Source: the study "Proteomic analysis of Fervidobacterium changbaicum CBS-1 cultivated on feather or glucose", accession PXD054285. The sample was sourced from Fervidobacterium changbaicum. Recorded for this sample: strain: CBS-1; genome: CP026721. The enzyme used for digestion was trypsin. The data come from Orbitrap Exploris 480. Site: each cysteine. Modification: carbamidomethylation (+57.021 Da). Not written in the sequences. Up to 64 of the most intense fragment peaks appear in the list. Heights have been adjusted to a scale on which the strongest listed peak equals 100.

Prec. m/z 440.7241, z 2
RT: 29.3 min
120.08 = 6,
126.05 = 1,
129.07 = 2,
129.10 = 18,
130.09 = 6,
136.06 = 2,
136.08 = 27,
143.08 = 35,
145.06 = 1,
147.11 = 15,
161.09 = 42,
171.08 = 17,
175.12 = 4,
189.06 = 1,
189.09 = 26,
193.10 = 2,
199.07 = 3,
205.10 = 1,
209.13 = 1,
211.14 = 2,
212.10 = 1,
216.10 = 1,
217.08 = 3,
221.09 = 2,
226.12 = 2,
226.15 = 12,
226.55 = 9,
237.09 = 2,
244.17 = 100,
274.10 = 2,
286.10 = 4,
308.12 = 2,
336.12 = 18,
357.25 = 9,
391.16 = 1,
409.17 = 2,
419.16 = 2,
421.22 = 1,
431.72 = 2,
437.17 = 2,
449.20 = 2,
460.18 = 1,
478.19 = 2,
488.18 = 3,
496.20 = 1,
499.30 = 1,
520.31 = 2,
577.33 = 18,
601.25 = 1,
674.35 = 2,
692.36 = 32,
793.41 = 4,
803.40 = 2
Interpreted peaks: y(1)-H2O = 129.10, y(1)-NH3 = 130.09, Y immonium = 136.08, y(1) = 147.11, a(2) = 161.09, b(2)-H2O = 171.08, b(2) = 189.09, GY-CO internal = 193.10, TN[+0.9840]-H2O internal = 199.07, LP internal = 211.14, TN[+0.9840] internal = 217.08, GY internal = 221.09, y(2)-H2O = 226.15, y(2) = 244.17, TN[+0.9840]G internal = 274.10, b(3)-H2O = 286.10, N[+0.9840]GY internal = 336.12, y(3) = 357.25, parent-H2O²⁺ = 431.72, TN[+0.9840]GY internal = 437.17, N[+0.9840]GYL internal = 449.20, y(4) = 520.31, y(5) = 577.33, y(6) = 692.36, y(7) = 793.41
Rank 1: STN[+0.9840]GYLPK
Est. probability: 99%
Molecular formula: C39H61N9O14; Mass error: -0.2 ppm; Protein: Peptide ABC transporter substrate-binding protein (CBS1_06675, A0ABX5QSF3); Position in protein: 144-151; Organism: Fervidobacterium changbaicum; Measured neutral mass: 879.434 Da; Residues whose order the peaks leave open: none